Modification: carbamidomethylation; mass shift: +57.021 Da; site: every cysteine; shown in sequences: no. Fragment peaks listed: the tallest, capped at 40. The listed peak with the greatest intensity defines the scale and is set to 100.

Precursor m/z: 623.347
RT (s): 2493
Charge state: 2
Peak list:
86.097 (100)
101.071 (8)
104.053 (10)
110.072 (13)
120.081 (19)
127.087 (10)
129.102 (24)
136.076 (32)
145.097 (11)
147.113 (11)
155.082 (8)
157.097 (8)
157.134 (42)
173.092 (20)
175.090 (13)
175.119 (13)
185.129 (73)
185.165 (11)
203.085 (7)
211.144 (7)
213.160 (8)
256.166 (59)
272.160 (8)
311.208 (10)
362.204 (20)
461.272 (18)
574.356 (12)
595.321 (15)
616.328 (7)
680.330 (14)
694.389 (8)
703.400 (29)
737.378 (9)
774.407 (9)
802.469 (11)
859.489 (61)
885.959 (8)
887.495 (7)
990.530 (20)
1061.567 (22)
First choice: LAAMGVEIVNTK (prob. 0.99)
Modifications: none | Calculated monoisotopic mass: 1244.6799 Da | Share of listed intensity explained: 70% | Backbone bonds with an ion: 9 of 11 | Organism: Cupriavidus necator | Residues whose order the peaks leave open: L1-A2, N10-T11
Assignments: 86.097 immonium L/I, 104.053 immonium M, 129.102 y1-H2O, 147.113 y1, 157.097 int. GV, 157.134 a2, 175.090 int. AM-CO, 185.129 b2, 185.165 int. IV-CO, 203.085 int. AM, 213.160 int. IV, 256.166 b3, 362.204 y3, 461.272 y4, 574.356 y5, 703.400 y6, 802.469 y7, 859.489 y8, 990.530 y9, 1061.567 y10

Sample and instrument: The biological material was derived from Cupriavidus necator H16. Bead-beating lysis in urea/TEAB, DTT reduction, chloroacetamide alkylation, Lys-C and trypsin digestion, SPE cleanup; nanoLC C18 (50 cm) 90 min gradient on Q Exactive HF, data-dependent top-8 acquisition, label-free. Recorded for this sample: strain: H16 (DSM 428); genome: GCA_000009285.2; material: whole cells; setting: chemostat steady state; medium: minimal medium, ammonium limitation (fructose carbon source); dilution rate: 0.20 per hour. The digesting enzyme was trypsin. Fragmentation by HCD; spectra measured on Q Exactive HF.